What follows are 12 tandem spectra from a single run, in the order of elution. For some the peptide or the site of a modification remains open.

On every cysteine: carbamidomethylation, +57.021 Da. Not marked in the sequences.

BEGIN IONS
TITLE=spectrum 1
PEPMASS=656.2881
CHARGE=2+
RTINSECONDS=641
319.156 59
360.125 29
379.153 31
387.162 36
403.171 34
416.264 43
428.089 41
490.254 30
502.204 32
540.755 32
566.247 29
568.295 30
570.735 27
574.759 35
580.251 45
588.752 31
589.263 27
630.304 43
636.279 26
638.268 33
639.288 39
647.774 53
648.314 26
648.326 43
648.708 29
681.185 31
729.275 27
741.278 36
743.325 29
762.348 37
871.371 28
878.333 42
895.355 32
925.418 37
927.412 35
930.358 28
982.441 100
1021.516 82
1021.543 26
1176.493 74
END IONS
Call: YS[Dehydrated]PGYNTEVGDK
Estimated probability: 90%
Matched intensity: 30%
Cleavages seen: 6 of 11
Assigned peaks: {"y3": 319.156, "b4": 387.162, "y11-NH3(2+)": 566.247, "y11(2+)": 574.759, "y6-H2O": 630.304, "parent-NH3(2+)": 647.774, "y6": 648.314, "y7": 762.348, "y8": 925.418, "y9": 982.441}

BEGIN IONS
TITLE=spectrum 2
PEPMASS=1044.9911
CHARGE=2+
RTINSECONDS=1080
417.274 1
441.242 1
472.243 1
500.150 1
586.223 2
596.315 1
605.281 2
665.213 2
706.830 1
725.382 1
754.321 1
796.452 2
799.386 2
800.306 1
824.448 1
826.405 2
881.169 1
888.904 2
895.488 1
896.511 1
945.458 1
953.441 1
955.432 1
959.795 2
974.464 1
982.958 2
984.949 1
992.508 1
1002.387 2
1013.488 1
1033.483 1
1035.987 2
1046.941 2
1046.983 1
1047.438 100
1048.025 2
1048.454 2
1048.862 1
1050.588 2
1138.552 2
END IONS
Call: AIQQGINAVNQEAM[Oxidation]N[Deamidated]NTQK
Estimated probability: 15%
Other possibilities: AIQQGINAVNQEAM[Oxidation]NN[Deamidated]TQK, 10%; another sequence or form, 75%
Same sequence; the site is what is uncertain.
Assigned peaks (best match): {"b4": 441.242, "y4-H2O": 472.243, "y5": 605.281, "b7": 725.382, "y16(2+)": 888.904, "b9": 895.488, "b10-NH3": 992.508, "parent-H2O(2+)": 1035.987}

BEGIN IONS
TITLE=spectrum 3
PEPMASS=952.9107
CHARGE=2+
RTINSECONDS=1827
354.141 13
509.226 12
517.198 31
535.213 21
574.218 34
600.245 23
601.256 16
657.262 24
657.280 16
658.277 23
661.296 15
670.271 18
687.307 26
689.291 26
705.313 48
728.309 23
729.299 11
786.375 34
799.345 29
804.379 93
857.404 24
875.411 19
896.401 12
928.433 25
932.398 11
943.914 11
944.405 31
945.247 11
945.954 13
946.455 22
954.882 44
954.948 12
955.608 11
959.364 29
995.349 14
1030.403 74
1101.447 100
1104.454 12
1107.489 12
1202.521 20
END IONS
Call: EGGQYGLVAACAAGGQGHAM
Estimated probability: 90%
Matched intensity: 70%
Cleavages seen: 9 of 19
Assigned peaks: {"b4-H2O": 354.141, "b5-H2O": 517.198, "b5": 535.213, "b6-H2O": 574.218, "y6": 600.245, "y7": 657.280, "b7-H2O": 687.307, "b7": 705.313, "y8": 728.309, "b8-H2O": 786.375, "y9": 799.345, "b8": 804.379, "b9-H2O": 857.404, "b9": 875.411, "b10-H2O": 928.433, "parent-H2O(2+)": 943.914, "parent-NH3(2+)": 944.405, "b10": 946.455, "y10": 959.364, "y11": 1030.403, "y12": 1101.447}

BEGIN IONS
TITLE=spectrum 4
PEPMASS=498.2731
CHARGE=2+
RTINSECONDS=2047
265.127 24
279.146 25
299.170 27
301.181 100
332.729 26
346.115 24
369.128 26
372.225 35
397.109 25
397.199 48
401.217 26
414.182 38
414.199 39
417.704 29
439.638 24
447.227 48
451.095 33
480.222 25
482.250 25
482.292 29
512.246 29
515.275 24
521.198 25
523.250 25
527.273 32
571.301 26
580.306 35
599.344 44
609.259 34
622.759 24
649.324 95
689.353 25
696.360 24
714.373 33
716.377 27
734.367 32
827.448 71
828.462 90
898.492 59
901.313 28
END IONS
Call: PALDLNAPGK
Estimated probability: 99%
Matched intensity: 28%
Cleavages seen: 6 of 9
Assigned peaks: {"y3": 301.181, "y4": 372.225, "b4": 397.199, "y6": 599.344, "y7-H2O": 696.360, "y7": 714.373, "y8": 827.448, "y9": 898.492}

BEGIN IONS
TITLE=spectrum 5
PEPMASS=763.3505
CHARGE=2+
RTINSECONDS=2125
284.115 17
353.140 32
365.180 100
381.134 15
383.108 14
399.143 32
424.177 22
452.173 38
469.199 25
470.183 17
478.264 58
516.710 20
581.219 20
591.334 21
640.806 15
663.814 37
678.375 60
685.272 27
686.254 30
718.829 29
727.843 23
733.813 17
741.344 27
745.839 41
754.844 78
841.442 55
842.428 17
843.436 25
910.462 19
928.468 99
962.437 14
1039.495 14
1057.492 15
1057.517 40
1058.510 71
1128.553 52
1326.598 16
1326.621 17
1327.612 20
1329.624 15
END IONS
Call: AQD[Dehydrated]TAESYSLISMK
Estimated probability: 50%
Other possibilities: AQDT[Dehydrated]AESYSLISMK, 40%
Same sequence; the site is what is uncertain.
Assigned peaks (best match): {"y3": 365.180, "b4-NH3": 381.134, "b5-NH3": 452.173, "b5": 469.199, "y4": 478.264, "b6-NH3": 581.219, "y12(2+)": 663.814, "y6": 678.375, "b7": 685.272, "y13-H2O(2+)": 718.829, "y13(2+)": 727.843, "parent-NH3(2+)": 754.844, "y7": 841.442, "y8-H2O": 910.462, "y8": 928.468, "y9-H2O": 1039.495, "y9": 1057.517, "y10": 1128.553, "y12": 1326.621}

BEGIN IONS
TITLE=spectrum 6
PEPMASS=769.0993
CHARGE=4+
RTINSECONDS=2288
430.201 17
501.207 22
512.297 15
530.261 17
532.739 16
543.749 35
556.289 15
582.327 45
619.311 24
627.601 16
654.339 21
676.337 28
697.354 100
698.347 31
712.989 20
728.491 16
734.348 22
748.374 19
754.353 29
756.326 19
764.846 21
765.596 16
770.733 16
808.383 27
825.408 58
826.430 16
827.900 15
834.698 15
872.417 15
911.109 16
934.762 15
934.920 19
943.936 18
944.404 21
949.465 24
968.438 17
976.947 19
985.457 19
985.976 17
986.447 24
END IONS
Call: FQGLQHLLCTHMSTMTTTCQDAGHAVK
Estimated probability: 85%
Other possibilities: another sequence or form, 15%
Matched intensity: 43%
Cleavages seen: 8 of 26
Assigned peaks: {"y12(3+)": 430.201, "y10(2+)": 543.749, "b5-H2O": 556.289, "y6": 582.327, "y7": 697.354, "parent-NH3(4+)": 764.846, "y8-NH3": 808.383, "y8": 825.408, "b14(2+)": 827.900, "b16-H2O(2+)": 934.920, "b16(2+)": 943.936, "y9-NH3": 968.438, "y9": 985.457}

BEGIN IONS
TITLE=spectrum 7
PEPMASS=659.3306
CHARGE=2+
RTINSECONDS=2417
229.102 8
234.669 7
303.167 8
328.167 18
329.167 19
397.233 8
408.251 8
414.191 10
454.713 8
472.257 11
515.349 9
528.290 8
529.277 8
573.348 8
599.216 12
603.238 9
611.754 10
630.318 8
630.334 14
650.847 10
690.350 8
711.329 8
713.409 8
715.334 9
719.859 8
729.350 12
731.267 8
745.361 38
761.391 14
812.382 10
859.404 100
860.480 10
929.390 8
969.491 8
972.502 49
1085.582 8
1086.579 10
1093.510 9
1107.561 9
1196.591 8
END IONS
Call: MTLLNDASDLPK
Estimated probability: 90%
Matched intensity: 46%
Cleavages seen: 5 of 11
Assigned peaks: {"b3-H2O": 328.167, "int LNDA": 414.191, "y6": 630.334, "y7": 745.361, "y8": 859.404, "y9": 972.502, "y10": 1085.582, "y10 iso1": 1086.579}

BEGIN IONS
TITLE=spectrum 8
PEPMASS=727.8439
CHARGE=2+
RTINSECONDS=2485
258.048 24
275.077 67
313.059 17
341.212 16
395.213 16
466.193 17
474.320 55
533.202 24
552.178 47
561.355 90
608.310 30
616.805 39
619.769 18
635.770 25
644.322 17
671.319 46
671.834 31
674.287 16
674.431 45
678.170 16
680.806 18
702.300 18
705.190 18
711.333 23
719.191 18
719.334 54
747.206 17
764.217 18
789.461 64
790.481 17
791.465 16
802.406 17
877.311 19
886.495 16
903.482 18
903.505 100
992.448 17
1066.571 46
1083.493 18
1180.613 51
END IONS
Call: NCNYNDISTLLK
Estimated probability: 99%
Matched intensity: 56%
Cleavages seen: 7 of 11
Assigned peaks: {"b2-NH3": 258.048, "b2": 275.077, "y4": 474.320, "b4": 552.178, "y5": 561.355, "y6": 674.431, "parent-NH3(2+)": 719.334, "b6-NH3": 764.217, "y7": 789.461, "b7-NH3": 877.311, "y8-NH3": 886.495, "y8": 903.505, "y9": 1066.571, "y10": 1180.613}

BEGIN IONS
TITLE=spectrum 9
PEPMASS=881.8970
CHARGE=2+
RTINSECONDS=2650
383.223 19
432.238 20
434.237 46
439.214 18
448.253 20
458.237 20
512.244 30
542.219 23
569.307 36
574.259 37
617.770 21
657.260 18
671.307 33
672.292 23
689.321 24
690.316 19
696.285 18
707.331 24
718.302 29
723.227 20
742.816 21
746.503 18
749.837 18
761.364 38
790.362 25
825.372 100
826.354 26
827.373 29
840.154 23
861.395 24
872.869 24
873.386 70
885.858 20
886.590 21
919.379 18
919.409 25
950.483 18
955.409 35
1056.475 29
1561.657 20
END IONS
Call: SLNFSSATEPMM[Oxidation]FQR at M+1
Estimated probability: 20%
Other possibilities: SLNFSSATEPM[Oxidation]MFQR at M+1, 20%; another sequence or form, 60%
Same sequence; the site is what is uncertain.
Assigned peaks (best match): {"y3-H2O": 432.238, "b7-H2O": 689.321, "b7-NH3": 690.316, "b7": 707.331, "b8-H2O": 790.362, "y6": 825.372, "b9-H2O": 919.409, "y13": 1561.657}

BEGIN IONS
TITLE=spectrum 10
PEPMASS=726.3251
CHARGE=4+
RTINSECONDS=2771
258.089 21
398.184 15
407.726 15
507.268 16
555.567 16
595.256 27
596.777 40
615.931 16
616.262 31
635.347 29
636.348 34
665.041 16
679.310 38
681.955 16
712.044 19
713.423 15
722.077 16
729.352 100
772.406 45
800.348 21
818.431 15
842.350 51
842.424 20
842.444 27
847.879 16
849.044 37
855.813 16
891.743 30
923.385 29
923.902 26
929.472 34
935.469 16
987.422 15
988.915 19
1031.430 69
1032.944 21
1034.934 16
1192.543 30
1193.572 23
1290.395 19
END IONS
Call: TEKPCLLSEYT[Dehydrated]ENYPCYHSYLPR
Estimated probability: 20%
Other possibilities: TEKPCLLSEYTE[Dehydrated]NYPCYHSYLPR, 10%; TEKPCLLSE[Dehydrated]YTENYPCYHSYLPR, 10%; another sequence or form, 60%
Same sequence; the site is what is uncertain.
Assigned peaks (best match): {"y9(3+)": 398.184, "y9(2+)": 596.777, "y5": 635.347, "parent-NH3(4+)": 722.077, "b6": 729.352, "y6": 772.406, "b7": 842.444, "b8": 929.472, "y7": 935.469, "y15(2+)": 987.422, "y9": 1192.543}

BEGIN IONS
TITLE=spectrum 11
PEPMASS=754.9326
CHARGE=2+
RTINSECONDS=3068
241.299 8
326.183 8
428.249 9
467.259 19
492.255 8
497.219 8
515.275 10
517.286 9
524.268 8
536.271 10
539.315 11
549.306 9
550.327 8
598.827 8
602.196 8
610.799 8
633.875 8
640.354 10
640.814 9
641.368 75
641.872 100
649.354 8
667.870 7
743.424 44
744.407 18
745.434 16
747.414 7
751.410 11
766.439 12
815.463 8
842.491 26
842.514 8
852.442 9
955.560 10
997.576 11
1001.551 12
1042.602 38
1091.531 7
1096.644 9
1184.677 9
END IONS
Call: AGVPAASLVTPADVIK
Estimated probability: 90%
Matched intensity: 54%
Cleavages seen: 5 of 15
Assigned peaks: {"b6": 467.259, "int PAASLV": 539.315, "y13(2+)": 641.368, "y13(2+) iso1": 641.872, "y7": 743.424, "b9": 766.439, "y8": 842.491, "y10": 1042.602, "y12": 1184.677}

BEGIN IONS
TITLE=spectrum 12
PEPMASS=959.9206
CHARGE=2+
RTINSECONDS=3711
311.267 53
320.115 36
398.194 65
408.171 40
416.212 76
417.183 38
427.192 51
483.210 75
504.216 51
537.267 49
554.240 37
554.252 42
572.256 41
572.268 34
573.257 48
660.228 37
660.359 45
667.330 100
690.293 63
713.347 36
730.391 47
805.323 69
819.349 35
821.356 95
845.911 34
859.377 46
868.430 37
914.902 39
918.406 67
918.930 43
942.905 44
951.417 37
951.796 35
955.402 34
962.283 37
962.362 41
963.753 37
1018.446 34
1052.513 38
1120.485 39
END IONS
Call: EGSGIGAIDSNLDWSHNF
Estimated probability: 90%
Matched intensity: 30%
Cleavages seen: 6 of 17
Assigned peaks: {"y3": 417.183, "b6-H2O": 483.210, "y4": 504.216, "b7-H2O": 554.252, "b7": 572.268, "b8-H2O": 667.330, "y5": 690.293, "y6": 805.323, "y7": 918.406, "parent-NH3(2+)": 951.417}

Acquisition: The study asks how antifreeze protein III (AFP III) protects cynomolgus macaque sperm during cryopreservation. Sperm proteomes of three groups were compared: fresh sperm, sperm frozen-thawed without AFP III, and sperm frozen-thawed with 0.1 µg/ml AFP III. Experimental condition: organism: Macaca fascicularis; material: sperm. Digestion protease: trypsin. Instrument of acquisition: timsTOF Pro.